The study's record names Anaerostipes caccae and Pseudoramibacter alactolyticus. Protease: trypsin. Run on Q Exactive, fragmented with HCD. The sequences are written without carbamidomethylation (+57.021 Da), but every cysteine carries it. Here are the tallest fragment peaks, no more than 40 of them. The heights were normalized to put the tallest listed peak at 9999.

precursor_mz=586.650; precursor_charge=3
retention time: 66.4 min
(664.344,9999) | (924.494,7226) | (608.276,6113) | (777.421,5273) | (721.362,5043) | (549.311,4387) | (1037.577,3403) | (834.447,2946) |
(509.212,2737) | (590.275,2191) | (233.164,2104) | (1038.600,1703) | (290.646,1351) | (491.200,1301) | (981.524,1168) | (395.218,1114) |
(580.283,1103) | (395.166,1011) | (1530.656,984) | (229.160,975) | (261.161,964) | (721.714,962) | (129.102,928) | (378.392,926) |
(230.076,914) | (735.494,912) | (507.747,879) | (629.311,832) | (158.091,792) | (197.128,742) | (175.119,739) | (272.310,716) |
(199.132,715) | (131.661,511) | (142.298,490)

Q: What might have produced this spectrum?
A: EHQNVLLFIDNIFR
Chance of being right: 0.99

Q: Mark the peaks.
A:
158.091,y1-NH3
175.119,y1
230.076,internal-DN
233.164,internal-LF-CO
261.161,internal-LF
395.166,b3
491.200,b4-H2O
509.212,b4
549.311,y4
580.283,a5
590.275,b5-H2O
608.276,b5
664.344,y5
721.362,b6
777.421,y6
834.447,b7
924.494,y7
981.524,b8
1037.577,y8

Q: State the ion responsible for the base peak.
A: The signal at m/z 664.344 corresponds to y5, namely the last 5 residues (DNIFR), charge 1+.

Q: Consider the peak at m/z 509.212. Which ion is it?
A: The peak at m/z 509.212 comes from b4, that is, the first 4 residues (EHQN), charge 1+.

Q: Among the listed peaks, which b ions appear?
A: b3, b4, b5, b6, b7 and b8.